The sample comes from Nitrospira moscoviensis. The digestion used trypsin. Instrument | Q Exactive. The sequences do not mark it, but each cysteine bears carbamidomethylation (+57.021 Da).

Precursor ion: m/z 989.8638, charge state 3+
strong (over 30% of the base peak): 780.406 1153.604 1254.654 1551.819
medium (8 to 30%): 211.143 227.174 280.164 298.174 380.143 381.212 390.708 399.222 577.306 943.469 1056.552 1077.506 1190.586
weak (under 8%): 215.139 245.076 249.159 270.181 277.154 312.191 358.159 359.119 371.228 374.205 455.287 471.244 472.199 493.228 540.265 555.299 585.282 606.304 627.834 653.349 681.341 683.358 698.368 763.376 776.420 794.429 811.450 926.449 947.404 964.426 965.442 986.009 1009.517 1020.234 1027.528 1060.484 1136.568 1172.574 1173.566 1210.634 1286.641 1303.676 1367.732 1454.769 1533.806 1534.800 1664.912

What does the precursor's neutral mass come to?
Take the m/z, subtract 1.00728, multiply what remains by 3, and you get 2966.570 Da.

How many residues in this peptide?
Length: 26 residues.

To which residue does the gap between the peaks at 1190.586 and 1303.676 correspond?
A difference of 113.090 is observed; it matches leucine or isoleucine (L/I), residue mass 113.084.

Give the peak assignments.
y5: 555.299
y6: 683.358
y7: 780.406
y7^2: 390.708
y8: 943.469
y9: 1056.552
y10: 1153.604
y10^2: 577.306
y11: 1254.654
y11^2: 627.834
y12: 1367.732
y13: 1454.769
y14: 1551.819
y14^2: 776.420
y15: 1664.912
b2: 227.174
b4: 455.287
b6: 698.368
b7: 811.450
b9: 1027.528
b10: 1190.586
b11: 1303.676
y7-NH3: 763.376
y8-NH3: 926.449
y10-NH3: 1136.568
y14-H2O: 1533.806
y14-NH3: 1534.800
b6-NH3: 681.341
b7-NH3: 794.429
b9-H2O: 1009.517
b10-H2O: 1172.574
b10-NH3: 1173.566
b11-NH3: 1286.641
int(LP): 211.143
int(IT): 215.139
int(DE): 245.076
int(YL-CO): 249.159
int(YL): 277.154
int(LPS-H2O): 280.164
int(LPS): 298.174
int(ITP): 312.191
int(LDE): 358.159
int(DEN): 359.119
int(PLY): 374.205
int(SEY): 380.143
int(PSIT): 399.222
int(LLDE): 471.244
int(LDEN): 472.199
int(LSEY): 493.228

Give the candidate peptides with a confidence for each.
LLLDENLSEYLLPSITPLYPQSGHVR
P(correct): 0.99

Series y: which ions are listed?
y5, y6, y7, y8, y9, y10, y11, y12, y13, y14 and y15.

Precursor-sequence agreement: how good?
Calculation gives m/z 989.8657, hence an error of -1.9 ppm.